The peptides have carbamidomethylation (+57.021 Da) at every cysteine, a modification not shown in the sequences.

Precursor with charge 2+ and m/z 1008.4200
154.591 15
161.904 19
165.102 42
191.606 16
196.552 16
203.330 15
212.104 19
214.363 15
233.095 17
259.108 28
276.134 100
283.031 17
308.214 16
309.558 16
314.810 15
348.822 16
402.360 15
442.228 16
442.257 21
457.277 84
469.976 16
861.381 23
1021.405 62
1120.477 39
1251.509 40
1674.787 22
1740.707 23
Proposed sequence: FQMTQEMVCDECPNVK [90%]
Mods: only the fixed ones; Elemental formula: C82H130N22O29S4; Monoisotopic mass: 2014.8257 Da; Mass error: -0.1 ppm; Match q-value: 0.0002; Order taken from the database: F1-Q2, M3-E6, D10-C12, P13-K16
Fragment annotation:
* 212.10 = int. PN
* 233.10 = int. MT
* 259.11 = b2-NH3
* 276.13 = b2
* 457.28 = y4
* 861.38 = y7
* 1021.41 = y8
* 1120.48 = y9
* 1251.51 = y10
* 1740.71 = y14

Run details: Organism of origin: Sparus aurata. Cleaved with trypsin. The peptides were measured on Q Exactive.